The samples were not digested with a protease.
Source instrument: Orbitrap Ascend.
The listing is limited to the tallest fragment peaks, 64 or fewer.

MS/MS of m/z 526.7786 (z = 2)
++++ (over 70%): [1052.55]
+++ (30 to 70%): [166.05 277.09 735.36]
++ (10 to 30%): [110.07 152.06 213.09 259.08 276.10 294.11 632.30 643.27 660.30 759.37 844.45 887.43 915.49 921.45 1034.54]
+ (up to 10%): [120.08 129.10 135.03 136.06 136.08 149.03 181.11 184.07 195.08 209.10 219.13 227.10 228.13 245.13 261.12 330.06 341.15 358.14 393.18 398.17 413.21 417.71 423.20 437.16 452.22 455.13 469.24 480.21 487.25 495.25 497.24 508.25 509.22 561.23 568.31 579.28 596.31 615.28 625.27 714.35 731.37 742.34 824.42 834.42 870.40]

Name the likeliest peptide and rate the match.
1) HATRGPDVSL (98%)

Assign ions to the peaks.
precursor 1052.55, b7 735.36, b9 921.45, y9 915.49, y8 844.45, imm. H 110.07, b2 209.10, b8 834.42, b9-H2O^2 452.22, y2 219.13, a2 181.11, b8^2 417.71

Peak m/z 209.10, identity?
The signal at m/z 209.10 corresponds to b2, namely the first 2 residues (HA), charge 1+.

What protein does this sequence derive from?
E3 ubiquitin-protein ligase NEURL1B (NEURL1B, A8MQ27), residues 283 to 292.

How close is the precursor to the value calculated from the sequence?
Calculated m/z 526.7778 implies an error of +1.5 ppm.